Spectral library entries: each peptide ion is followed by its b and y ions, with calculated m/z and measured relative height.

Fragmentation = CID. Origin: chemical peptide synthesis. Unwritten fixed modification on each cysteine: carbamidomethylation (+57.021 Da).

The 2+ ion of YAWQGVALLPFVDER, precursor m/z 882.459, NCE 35
304.16 <2%> [y2]
419.19 <4%> [y3]
421.19 <2%> [b3]
518.26 <2%> [y4]
549.25 <5%> [b4]
606.27 <2%> [b5]
665.33 <3%> [y5]
672.37 <2%> [y12++]
705.34 <14%> [b6]
762.38 <100%> [y6]
765.41 <7%> [y13++]
776.37 <12%> [b7]
875.46 <31%> [y7]
889.46 <4%> [b8]
988.55 <26%> [y8]
1002.54 <56%> [b9]
1059.58 <51%> [y9]
1158.65 <7%> [y10]
1215.67 <20%> [y11]
1343.73 <4%> [y12]
1345.73 <6%> [b12]
1460.76 <2%> [b13]

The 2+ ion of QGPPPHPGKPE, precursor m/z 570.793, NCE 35
186.09 <3%> [b2]
245.11 <12%> [y2]
356.18 <1%> [b7++]
373.21 <26%> [y3]
381.20 <1%> [y7++]
384.69 <5%> [b8++]
430.23 <1%> [y4]
448.74 <4%> [b9++]
477.25 <1%> [b5]
478.25 <24%> [y9++]
497.27 <100%> [b10++]
506.76 <18%> [y10++]
527.28 <15%> [y5]
614.30 <4%> [b6]
711.36 <2%> [b7]
768.38 <31%> [b8]
896.47 <5%> [b9]
955.50 <4%> [y9]

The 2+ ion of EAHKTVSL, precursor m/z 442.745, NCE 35
219.13 <38%> [y2]
342.71 <100%> [y6++]
377.20 <38%> [b7++]
378.22 <50%> [y7++]
547.34 <25%> [y5]
753.39 <12%> [b7]

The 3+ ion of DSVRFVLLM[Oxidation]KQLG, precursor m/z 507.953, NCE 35
189.12 <3%> [y2]
203.07 <2%> [b2]
229.62 <2%> [b4++]
296.66 <3%> [y5++]
302.13 <1%> [b3]
352.69 <12%> [b6++]
353.20 <23%> [y6++]
409.23 <32%> [b7++]
445.28 <33%> [y4]
458.24 <7%> [b4]
459.28 <3%> [y8++]
465.77 <36%> [b8++]
539.29 <11%> [b9++]
592.31 <32%> [y5]
603.34 <9%> [b10++]
605.30 <3%> [b5]
610.86 <8%> [y10++]
660.40 <15%> [y11++]
667.37 <100%> [b11++]
703.91 <1%> [y12++]
704.37 <17%> [b6]
705.40 <24%> [y6]
723.91 <25%> [b12++]
817.46 <17%> [b7]
818.48 <15%> [y7]
930.54 <3%> [b8]
1077.58 <1%> [b9]
1205.67 <2%> [b10]

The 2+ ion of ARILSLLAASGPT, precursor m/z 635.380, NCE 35
217.12 <37%> [y2]
274.14 <20%> [y3]
341.23 <5%> [b3]
361.17 <31%> [y4]
419.78 <2%> [b8++]
432.21 <45%> [y5]
454.31 <5%> [b4]
455.30 <3%> [b9++]
498.81 <2%> [b10++]
503.25 <46%> [y6]
527.32 <6%> [b11++]
541.35 <10%> [b5]
575.85 <26%> [b12++]
599.86 <1%> [y12++]
616.33 <20%> [y7]
654.43 <22%> [b6]
729.41 <7%> [y8]
767.51 <78%> [b7]
816.45 <4%> [y9]
838.55 <100%> [b8]
909.59 <97%> [b9]
929.53 <5%> [y10]
996.62 <70%> [b10]
1053.64 <93%> [b11]

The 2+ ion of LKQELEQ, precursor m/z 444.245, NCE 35
147.08 <42%> [y1]
242.19 <45%> [b2]
276.12 <21%> [y2]
370.24 <19%> [b3]
371.21 <14%> [b6++]
387.70 <16%> [y6++]
389.20 <25%> [y3]
499.29 <30%> [b4]
518.25 <9%> [y4]
612.37 <57%> [b5]
646.30 <73%> [y5]
741.41 <100%> [b6]
774.40 <16%> [y6]

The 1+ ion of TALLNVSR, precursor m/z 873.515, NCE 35
262.15 <6%> [y2]
286.18 <36%> [b3]
361.22 <22%> [y3]
399.26 <26%> [b4]
475.26 <24%> [y4]
513.30 <43%> [b5]
588.35 <33%> [y5]
612.37 <100%> [b6]
699.40 <20%> [b7]
701.43 <28%> [y6]
772.47 <42%> [y7]

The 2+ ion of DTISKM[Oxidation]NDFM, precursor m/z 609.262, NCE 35
217.08 <5%> [b2]
297.13 <27%> [y2]
330.17 <7%> [b3]
412.15 <3%> [y3]
417.20 <10%> [b4]
444.68 <3%> [y7++]
461.20 <11%> [b8++]
501.23 <75%> [y8++]
526.20 <57%> [y4]
534.74 <100%> [b9++]
545.29 <13%> [b5]
551.75 <3%> [y9++]
673.23 <6%> [y5]
692.33 <4%> [b6]
801.33 <16%> [y6]
806.37 <8%> [b7]
888.36 <63%> [y7]
921.40 <42%> [b8]
1001.44 <8%> [y8]
1068.47 <38%> [b9]

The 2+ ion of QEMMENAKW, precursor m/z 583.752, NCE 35
205.10 <62%> [y1]
258.11 <12%> [b2]
333.19 <50%> [y2]
389.15 <12%> [b3]
404.23 <25%> [y3]
455.20 <38%> [y7++]
481.71 <25%> [b8++]
518.27 <88%> [y4]
519.72 <25%> [y8++]
647.31 <100%> [y5]
778.36 <50%> [y6]
834.31 <25%> [b7]
909.40 <50%> [y7]
962.41 <38%> [b8]

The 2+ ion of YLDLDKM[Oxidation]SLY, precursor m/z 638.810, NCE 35
182.08 <7%> [y1]
277.15 <20%> [b2]
295.17 <8%> [y2]
329.17 <2%> [y5++]
382.20 <5%> [y3]
392.18 <31%> [b3]
443.22 <1%> [y7++]
448.22 <2%> [b7++]
491.73 <21%> [b8++]
505.27 <12%> [b4]
529.23 <3%> [y4]
548.27 <100%> [b9++]
557.28 <7%> [y9++]
620.29 <38%> [b5]
657.33 <10%> [y5]
748.39 <6%> [b6]
772.35 <34%> [y6]
885.44 <16%> [y7]
895.42 <9%> [b7]
982.46 <33%> [b8]
1000.47 <68%> [y8]
1095.54 <80%> [b9]
1113.55 <3%> [y9]

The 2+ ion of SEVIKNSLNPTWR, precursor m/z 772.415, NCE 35
217.08 <2%> [b2]
316.15 <25%> [b3]
361.20 <3%> [y2]
429.23 <9%> [b4]
462.25 <2%> [y3]
541.80 <4%> [b10++]
557.33 <5%> [b5]
558.30 <22%> [y9++]
559.30 <58%> [y4]
592.32 <1%> [b11++]
614.84 <27%> [y10++]
664.38 <26%> [y11++]
671.37 <13%> [b6]
673.34 <29%> [y5]
728.90 <3%> [y12++]
758.40 <4%> [b7]
786.43 <14%> [y6]
871.49 <6%> [b8]
873.46 <36%> [y7]
985.53 <18%> [b9]
987.50 <100%> [y8]
1082.58 <1%> [b10]
1115.60 <35%> [y9]
1183.63 <3%> [b11]
1228.68 <9%> [y10]
1327.75 <1%> [y11]
1369.71 <5%> [b12]

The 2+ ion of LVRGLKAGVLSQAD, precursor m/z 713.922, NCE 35
213.16 <1%> [b2]
333.14 <5%> [y3]
369.26 <16%> [b3]
369.75 <4%> [b7++]
398.26 <2%> [b8++]
420.17 <11%> [y4]
426.28 <5%> [b4]
444.74 <2%> [y9++]
447.80 <3%> [b9++]
501.28 <2%> [y10++]
504.34 <8%> [b10++]
529.80 <5%> [y11++]
533.26 <19%> [y5]
539.37 <46%> [b5]
547.86 <12%> [b11++]
607.85 <14%> [y12++]
611.89 <38%> [b12++]
632.33 <7%> [y6]
647.40 <100%> [b13++]
657.38 <9%> [y13++]
667.46 <54%> [b6]
689.35 <8%> [y7]
738.50 <28%> [b7]
760.38 <13%> [y8]
795.52 <12%> [b8]
888.48 <15%> [y9]
894.59 <78%> [b9]
1001.56 <2%> [y10]
1007.67 <83%> [b10]
1058.58 <12%> [y11]
1094.70 <19%> [b11]
1214.69 <1%> [y12]
1222.76 <1%> [b12]